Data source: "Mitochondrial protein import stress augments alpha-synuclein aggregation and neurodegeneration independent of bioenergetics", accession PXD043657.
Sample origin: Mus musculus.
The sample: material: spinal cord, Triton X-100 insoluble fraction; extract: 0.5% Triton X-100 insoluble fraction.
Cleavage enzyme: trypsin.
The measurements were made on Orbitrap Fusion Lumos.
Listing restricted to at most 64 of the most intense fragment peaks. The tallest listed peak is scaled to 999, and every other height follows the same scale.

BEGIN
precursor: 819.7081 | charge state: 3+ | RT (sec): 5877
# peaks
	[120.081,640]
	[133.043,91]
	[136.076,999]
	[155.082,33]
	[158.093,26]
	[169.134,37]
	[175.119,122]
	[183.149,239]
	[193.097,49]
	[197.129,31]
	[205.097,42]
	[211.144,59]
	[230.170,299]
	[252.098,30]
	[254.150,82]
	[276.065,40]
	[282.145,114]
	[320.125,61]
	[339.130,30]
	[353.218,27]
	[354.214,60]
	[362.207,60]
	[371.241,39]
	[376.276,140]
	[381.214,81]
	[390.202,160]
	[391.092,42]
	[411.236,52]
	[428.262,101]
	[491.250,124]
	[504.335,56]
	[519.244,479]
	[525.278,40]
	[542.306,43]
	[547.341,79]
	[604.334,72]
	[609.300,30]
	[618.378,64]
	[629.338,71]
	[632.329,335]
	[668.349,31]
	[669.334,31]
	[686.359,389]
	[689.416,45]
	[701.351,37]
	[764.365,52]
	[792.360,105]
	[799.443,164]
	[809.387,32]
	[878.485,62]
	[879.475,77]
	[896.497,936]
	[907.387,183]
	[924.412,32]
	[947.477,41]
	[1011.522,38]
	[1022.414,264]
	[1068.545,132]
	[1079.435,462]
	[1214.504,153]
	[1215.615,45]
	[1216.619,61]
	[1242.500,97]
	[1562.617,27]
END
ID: (+229.16)-C(+57.02)ELC(+57.02)DDGYFGDPLGSNGPVR [99%]
PTMs: a TMT 6/10/11-plex tag on the N-terminus, carbamidomethylation on C1 and carbamidomethylation on C4
Precursor mass error: +3.5 ppm
Share of listed intensity explained: 89%
Cleavages seen: 18 of 19
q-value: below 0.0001
Measured neutral mass: 2456.102 Da
Identified fragments:
ion	m/z
imm F	120.081
imm C(cam)	133.043
imm Y	136.076
internal-GP	155.082
y1-NH3+	158.093
internal-PV-CO	169.134
y1+	175.119
internal-PL-CO	183.149
internal-PV	197.129
internal-FG	205.097
internal-PL	211.144
whole tag	230.170
internal-GPV	254.150
internal-C(+57.02)D	276.065
internal-FGD	320.125
y3-NH3+	354.214
a1+	362.207
y3+	371.241
b1+	390.202
internal-C(+57.02)DD	391.092
y4-NH3+	411.236
y4+	428.262
a2+	491.250
b2+	519.244
y5-NH3+	525.278
y5+	542.306
a3+	604.334
y6+	629.338
b3+	632.329
y7-H2O+	668.349
y7-NH3+	669.334
y7+	686.359
a4+	764.365
b4+	792.360
y8+	799.443
y9-H2O+	878.485
y9-NH3+	879.475
y9+	896.497
b5+	907.387
y10+	1011.522
b6+	1022.414
y11+	1068.545
b7+	1079.435
a8+	1214.504
y12+	1215.615
y12+ 13C	1216.619
b8+	1242.500